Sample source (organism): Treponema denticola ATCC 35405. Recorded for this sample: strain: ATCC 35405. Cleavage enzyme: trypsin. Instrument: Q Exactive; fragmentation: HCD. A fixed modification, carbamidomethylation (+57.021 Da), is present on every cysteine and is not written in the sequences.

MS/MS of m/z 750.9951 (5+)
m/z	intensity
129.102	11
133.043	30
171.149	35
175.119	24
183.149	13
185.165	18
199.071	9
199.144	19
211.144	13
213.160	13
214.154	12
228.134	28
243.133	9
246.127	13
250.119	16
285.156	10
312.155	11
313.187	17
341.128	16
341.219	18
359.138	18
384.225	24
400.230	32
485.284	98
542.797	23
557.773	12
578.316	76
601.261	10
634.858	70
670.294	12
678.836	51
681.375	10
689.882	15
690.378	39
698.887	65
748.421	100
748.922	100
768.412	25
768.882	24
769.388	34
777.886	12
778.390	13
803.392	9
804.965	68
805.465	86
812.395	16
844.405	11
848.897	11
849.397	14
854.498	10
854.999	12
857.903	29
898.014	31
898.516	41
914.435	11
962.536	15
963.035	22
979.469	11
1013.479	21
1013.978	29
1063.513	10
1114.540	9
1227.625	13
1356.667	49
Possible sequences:
#1 VVNAVGAHHNDIEPTCIESVIVQIADAISAARPGAR 0.99
Modified residues: only the fixed ones
Molecular formula: C160H264N50O52S
Theoretical neutral mass: 3749.9271 Da
Bond coverage: 20 of 35
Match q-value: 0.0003
Source protein: Ribonuclease Y (rny, Q73R54)
Position in protein: 388-423
Order not fixed by the main ion series: V5-D11, P14-T15, I21-V22, I28-R32, P33-A35
Assigned peaks:
  485.284 y10++
  805.465 y16++ 13C
  578.316 y12++
  634.858 y13++
  804.965 y16++
  698.887 y14++
  678.836 b13++
  1356.667 b13
  898.516 y9
  690.378 y14-NH3++
  171.149 a2
  769.388 b15-H2O++ 13C
  400.230 y4
  898.014 y18++
  133.043 Imm-C(cam)
  1013.978 b19-NH3++
  857.903 b16++
  228.134 internal VQ
  768.412 y8-NH3
  175.119 y1
  384.225 b4
  768.882 b15-H2O++
  542.797 y11++
  963.035 y19++ 13C
  1013.479 b19-H2O++
  199.144 b2
  359.138 internal PTC
  341.219 internal IVQ
  185.165 internal VI-CO
  313.187 b3
  341.128 internal PTC-H2O
  689.882 y14-H2O++
  962.536 y19++
  849.397 b16-NH3++
  1227.625 b12
  213.160 internal VI
  778.390 b15++ 13C
  557.773 b11++
  854.999 y17++ 13C
  777.886 b15++
  848.897 b16-H2O++
  1063.513 b20-NH3++
  854.498 y17++
  681.375 y7-NH3
  285.156 internal VNA
  601.261 internal PTCIE
  1114.540 b11
  243.133 internal IE